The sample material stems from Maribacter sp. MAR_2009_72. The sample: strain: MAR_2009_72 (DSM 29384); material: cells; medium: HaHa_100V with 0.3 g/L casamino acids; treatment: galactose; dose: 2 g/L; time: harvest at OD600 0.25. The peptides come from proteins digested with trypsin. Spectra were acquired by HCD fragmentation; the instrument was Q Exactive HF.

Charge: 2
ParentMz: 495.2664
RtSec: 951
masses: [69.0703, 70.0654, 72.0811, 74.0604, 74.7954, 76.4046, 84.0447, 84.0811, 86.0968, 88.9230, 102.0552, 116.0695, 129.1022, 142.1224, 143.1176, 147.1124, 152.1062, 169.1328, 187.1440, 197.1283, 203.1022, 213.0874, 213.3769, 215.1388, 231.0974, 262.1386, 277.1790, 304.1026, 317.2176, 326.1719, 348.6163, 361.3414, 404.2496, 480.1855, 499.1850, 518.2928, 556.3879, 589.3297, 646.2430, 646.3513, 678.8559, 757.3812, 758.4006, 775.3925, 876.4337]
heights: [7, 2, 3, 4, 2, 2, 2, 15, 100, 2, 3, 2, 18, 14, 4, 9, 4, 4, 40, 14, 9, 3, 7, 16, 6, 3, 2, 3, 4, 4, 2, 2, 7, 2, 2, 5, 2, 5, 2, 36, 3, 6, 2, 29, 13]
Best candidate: ITEGANSGIK, more likely than not or LTEGANSGIK, less likely
These differ only by I and L, which have the same mass.
Neutral mass: 988.518 Da
Peak assignments under the best match: 74.06 is Imm-T | 84.04 is Imm-E-18 | 84.08 is Imm-K-17 | 86.10 is Imm-L/I | 102.06 is Imm-E | 129.10 is y1-18 | 147.11 is y1 | 187.14 is a2 | 197.13 is b2-18 | 203.10 is int. TE-28 | 213.09 is int. TE-18 | 215.14 is b2 | 231.10 is int. TE | 317.22 is y3 | 326.17 is b3-18 | 404.25 is y4 | 518.29 is y5 | 589.33 is y6 | 646.35 is y7 | 757.38 is y8-18 | 775.39 is y8 | 876.43 is y9